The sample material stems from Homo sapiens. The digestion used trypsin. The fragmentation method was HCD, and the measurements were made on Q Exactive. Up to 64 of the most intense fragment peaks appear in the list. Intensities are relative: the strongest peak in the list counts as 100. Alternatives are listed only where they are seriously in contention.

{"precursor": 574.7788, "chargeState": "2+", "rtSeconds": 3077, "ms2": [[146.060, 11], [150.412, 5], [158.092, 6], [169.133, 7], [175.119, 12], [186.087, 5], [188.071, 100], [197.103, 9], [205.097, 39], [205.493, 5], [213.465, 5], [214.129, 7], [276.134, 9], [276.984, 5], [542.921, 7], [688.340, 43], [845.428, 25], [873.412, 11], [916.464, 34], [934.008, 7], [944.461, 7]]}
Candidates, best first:
1) GRPVYDGQAW - 0.90
PTMs: none | Molecular formula: C52H73N15O15 | Theoretical neutral mass: 1147.5411 Da | Share of listed intensity explained: 51% | Cleavages seen: 4 of 9 | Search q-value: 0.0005 | Organism: Homo sapiens | Termini: one end was not made by the enzyme | Order not fixed by the main ion series: G1-R2, P3-D6, G7-Q8
Fragment annotation: {"197.103": "b2-NH3", "205.097": "y1", "214.129": "b2", "276.134": "y2", "688.340": "b6", "845.428": "a8", "873.412": "b8", "916.464": "a9", "944.461": "b9"}